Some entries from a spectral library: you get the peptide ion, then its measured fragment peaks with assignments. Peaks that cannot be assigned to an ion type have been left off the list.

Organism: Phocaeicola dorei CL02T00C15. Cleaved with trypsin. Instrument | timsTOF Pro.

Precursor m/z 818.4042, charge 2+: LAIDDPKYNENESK
(298.2090,177) (b3)
(413.2334,387) (b4)
(415.1833,180) (int AIDD)
(528.2702,999) (b5)
(637.3083,235) (b11^2)
(701.8245,177) (b12^2)
(726.3334,458) (y12^2)
(752.8484,182) (y13-H2O^2)
(761.8627,455) (y13^2)
(809.3865,488) (prec-H2O^2)
(809.8933,784) (prec-NH3^2)
(883.3885,228) (y7)
(1108.5286,293) (y9)
Posterior probability: 90%